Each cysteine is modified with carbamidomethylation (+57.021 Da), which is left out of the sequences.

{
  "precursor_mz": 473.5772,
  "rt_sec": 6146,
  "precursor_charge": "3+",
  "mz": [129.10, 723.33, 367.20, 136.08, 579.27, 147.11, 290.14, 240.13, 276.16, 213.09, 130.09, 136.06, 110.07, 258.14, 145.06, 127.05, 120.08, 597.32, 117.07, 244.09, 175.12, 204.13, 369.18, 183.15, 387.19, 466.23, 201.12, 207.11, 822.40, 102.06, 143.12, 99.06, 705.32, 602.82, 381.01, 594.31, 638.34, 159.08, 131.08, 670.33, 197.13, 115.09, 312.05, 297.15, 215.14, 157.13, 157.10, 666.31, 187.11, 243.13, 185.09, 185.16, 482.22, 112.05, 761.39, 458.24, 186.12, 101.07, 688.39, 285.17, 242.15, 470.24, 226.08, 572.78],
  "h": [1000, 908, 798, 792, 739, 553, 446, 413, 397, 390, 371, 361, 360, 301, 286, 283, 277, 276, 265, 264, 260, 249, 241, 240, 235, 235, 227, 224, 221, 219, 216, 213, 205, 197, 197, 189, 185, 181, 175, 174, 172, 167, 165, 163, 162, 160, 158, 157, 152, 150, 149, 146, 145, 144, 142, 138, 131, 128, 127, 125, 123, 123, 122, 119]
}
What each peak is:
- 102.06: a1+
- 117.07: internal-GS-CO
- 127.05: internal-GS-H2O
- 129.10: y1-H2O+
- 130.09: y1-NH3+
- 136.08: imm. Y
- 145.06: internal-GS
- 147.11: y1+
- 157.10: internal-VG
- 185.09: b3-H2O++
- 186.12: y2-H2O+
- 187.11: y2-NH3+
- 204.13: y2+
- 213.09: internal-PD
- 240.13: b2-H2O+
- 258.14: b2+
- 290.14: y5++
- 367.20: y3+
- 369.18: b3-H2O+
- 387.19: b3+
- 466.23: b4-H2O+
- 572.78: y11-NH3++
- 579.27: y5+
- 597.32: b5+
- 666.31: y6+
- 705.32: y7-H2O+
- 723.33: y7+
- 822.40: y8+
Best hit: EKEPIVGSPDYGK, probability 99%
Chemical formula: C63H99N15O22 | Calculated mass: 1417.7089 Da | Mass error: +0.6 ppm | Bond coverage: 9 of 12 | Protein: Spectrin alpha chain, non-erythrocytic 1 (sptan1, A0A8M9PQF2) | Measured neutral mass: 1417.710 Da | Order not fixed by the main ion series: E1-K2, P4-I5, P9-D10

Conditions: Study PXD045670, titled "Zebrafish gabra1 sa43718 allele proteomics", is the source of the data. The material is from Danio rerio. Sample conditions: material: whole brain homogenate. The protease used was trypsin. Spectra were acquired on Q Exactive.